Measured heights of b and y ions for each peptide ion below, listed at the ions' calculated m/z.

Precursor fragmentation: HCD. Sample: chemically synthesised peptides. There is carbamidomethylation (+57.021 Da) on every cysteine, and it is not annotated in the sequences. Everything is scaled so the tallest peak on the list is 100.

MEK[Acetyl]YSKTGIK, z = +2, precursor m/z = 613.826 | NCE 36
147.1128;47 y1
260.1969;7 y2
261.0904;25 b2
317.2183;21 y3
418.2660;42 y4
431.1959;68 b3
483.7846;35 y8++
546.3610;21 y5
548.3058;3 y9++
594.2592;3 b4
633.3930;70 y6
796.4564;100 y7
809.3862;2 b6
966.5618;56 y8
967.4553;8 b8
1080.5394;6 b9
1095.6045;23 y9

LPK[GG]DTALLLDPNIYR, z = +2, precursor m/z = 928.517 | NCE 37
175.1190;7 y1
211.1441;2 b2
338.1823;3 y2
453.2820;10 b3
568.3090;2 b4
662.3621;100 y5
669.3566;1 b5
740.3937;5 b6
777.3890;5 y6
853.4778;4 b7
871.9754;2 y14++
890.4730;6 y7
966.5618;2 b8
1003.5571;10 y8
1116.6411;7 y9
1187.6783;5 y10
1288.7260;6 y11
1403.7529;8 y12
1645.8907;2 y13

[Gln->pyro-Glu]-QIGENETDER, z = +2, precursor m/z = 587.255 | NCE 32
175.1190;51 y1
225.1234;22 b2
282.1448;8 b3
304.1616;76 y2
411.1874;5 b4
419.1885;32 y3
520.2361;76 y4
649.2787;48 y5
654.2729;11 b6
763.3217;100 y6
892.3643;4 y7
949.3857;13 y8

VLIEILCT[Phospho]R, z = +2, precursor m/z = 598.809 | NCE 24
175.1190;7 y1
213.1598;86 b2
326.2438;20 b3
455.2864;29 b4
492.7328;45 y7++
516.1636;35 y3
549.2748;17 y8++
568.3705;20 b5
629.2477;60 y4
681.4545;8 b6
742.3317;57 y5
871.3743;79 y6
984.4584;100 y7
1097.5425;5 y8

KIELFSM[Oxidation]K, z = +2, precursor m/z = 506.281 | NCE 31
147.1128;18 y1
242.1863;15 b2
294.1482;13 y2
371.2289;9 b3
381.1802;27 y3
484.3130;7 b4
528.2487;25 y4
631.3813;7 b5
641.3327;31 y5
718.4134;5 b6
770.3753;100 y6
865.4488;9 b7
883.4594;55 y7

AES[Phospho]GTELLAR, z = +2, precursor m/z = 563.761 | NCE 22
175.1190;20 y1
201.0870;85 b2
246.1561;58 y2
359.2401;50 y3
368.0854;28 b3
425.1068;2 b4
463.7208;4 y8++
472.3242;40 y4
526.1545;14 b5
528.2421;26 y9++
601.3668;55 y5
655.1971;11 b6
702.4145;20 y6
759.4359;50 y7
768.2811;9 b7
881.3652;9 b8
926.4343;100 y8
952.4023;5 b9

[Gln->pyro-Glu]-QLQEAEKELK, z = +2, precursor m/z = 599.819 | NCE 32
147.1128;97 y1
225.1234;34 b2
260.1969;99 y2
353.1819;100 b3
359.2107;4 y6++
389.2395;18 y3
405.7032;3 b7++
423.7320;5 y7++
482.2245;50 b4
487.7613;15 y8++
517.3344;33 y4
544.3033;4 y9++
553.2617;24 b5
646.3770;32 y5
682.3043;11 b6
717.4141;75 y6
810.3992;3 b7
846.4567;66 y7
939.4418;49 b8
974.5153;6 y8
1052.5259;16 b9

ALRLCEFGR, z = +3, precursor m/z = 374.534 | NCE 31
171.1184;4 b3++
175.1190;30 y1
185.1284;8 b2
190.1080;2 y3++
232.1404;46 y2
341.2296;36 b3
379.2088;84 y3
454.3136;16 b4
469.2373;86 y7++
508.2514;34 y4
525.7793;100 y8++
614.3443;14 b5
668.2820;21 y5
743.3868;8 b6
781.3661;22 y6

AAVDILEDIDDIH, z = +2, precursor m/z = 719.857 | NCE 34
143.0815;62 b2
156.0768;100 y1
242.1499;28 b3
269.1608;48 y2
357.1768;97 b4
384.1878;22 y3
470.2609;23 b5
499.2147;27 y4
583.3450;3 b6
612.2988;18 y5
727.3257;22 y6
856.3683;31 y7
969.4524;42 y8
1082.5364;9 y9
1197.5634;17 y10
1296.6318;2 y11

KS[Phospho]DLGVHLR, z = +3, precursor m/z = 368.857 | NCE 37
175.1190;81 y1
213.1346;70 y3++
262.6688;7 y4++
288.2030;90 y2
291.1795;13 y5++
347.7216;6 y6++
405.2350;1 y7++
411.1275;5 b3
425.2619;94 y3
524.3303;23 y4
581.3518;100 y5
694.4359;12 y6
809.4628;2 y7